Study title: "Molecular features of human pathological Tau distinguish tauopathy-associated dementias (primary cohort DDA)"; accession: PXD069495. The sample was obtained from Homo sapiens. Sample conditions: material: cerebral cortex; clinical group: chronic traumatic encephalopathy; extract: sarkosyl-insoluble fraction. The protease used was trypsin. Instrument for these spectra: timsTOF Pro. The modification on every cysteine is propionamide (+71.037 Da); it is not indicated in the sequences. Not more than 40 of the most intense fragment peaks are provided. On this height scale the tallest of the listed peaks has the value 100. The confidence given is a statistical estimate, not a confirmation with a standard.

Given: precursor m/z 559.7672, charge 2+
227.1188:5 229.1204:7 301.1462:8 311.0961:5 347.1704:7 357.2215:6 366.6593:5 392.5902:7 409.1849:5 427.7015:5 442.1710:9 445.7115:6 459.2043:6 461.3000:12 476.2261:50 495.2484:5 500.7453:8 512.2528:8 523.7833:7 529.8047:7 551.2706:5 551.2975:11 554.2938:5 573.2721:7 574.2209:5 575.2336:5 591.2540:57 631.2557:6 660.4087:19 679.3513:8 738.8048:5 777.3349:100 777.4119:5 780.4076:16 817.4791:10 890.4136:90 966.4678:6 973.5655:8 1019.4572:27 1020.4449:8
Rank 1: VEIWDWDR
Probability correct: 0.99
Runners-up: none in contention
Modifications: none
Molecular formula: C52H71N13O15
Calculated monoisotopic mass: 1117.5193 Da
Matched intensity: 60%
Bonds covered: 5 of 7
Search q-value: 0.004
Protein's organism: Homo sapiens
Annotated peaks: 229.1204 (b2); 445.7115 (y6(2+)); 459.2043 (y3-NH3); 476.2261 (y3); 574.2209 (y4-NH3); 591.2540 (y4); 777.3349 (y5); 890.4136 (y6); 1019.4572 (y7)